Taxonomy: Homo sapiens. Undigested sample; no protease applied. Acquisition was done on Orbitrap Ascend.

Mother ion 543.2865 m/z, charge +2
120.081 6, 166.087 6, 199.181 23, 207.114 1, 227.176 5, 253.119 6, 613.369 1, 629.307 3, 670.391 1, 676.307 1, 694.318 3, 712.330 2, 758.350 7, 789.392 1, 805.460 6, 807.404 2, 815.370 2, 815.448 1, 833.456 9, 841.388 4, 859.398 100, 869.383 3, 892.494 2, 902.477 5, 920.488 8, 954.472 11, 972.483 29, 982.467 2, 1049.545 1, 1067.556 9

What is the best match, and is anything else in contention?
- ILTERGYSF: 0.99

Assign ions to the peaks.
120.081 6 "imm F", 166.087 6 "y1", 199.181 23 "a2", 207.114 1 "?", 227.176 5 "b2", 253.119 6 "y2", 613.369 1 "b5", 629.307 3 "y5", 670.391 1 "b6", 676.307 1 "?", 694.318 3 "?", 712.330 2 "?", 758.350 7 "y6", 789.392 1 "?", 805.460 6 "a7", 807.404 2 "?", 815.370 2 "?", 815.448 1 "b7-H2O", 833.456 9 "b7", 841.388 4 "y7-H2O", 859.398 100 "y7", 869.383 3 "?", 892.494 2 "a8", 902.477 5 "b8-H2O", 920.488 8 "b8", 954.472 11 "y8-H2O", 972.483 29 "y8", 982.467 2 "?", 1049.545 1 "?", 1067.556 9 "?"

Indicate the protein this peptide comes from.
Actin, cytoplasmic 2 (ACTG1, P63261), residues 192 to 200 (shared; other genes: 5).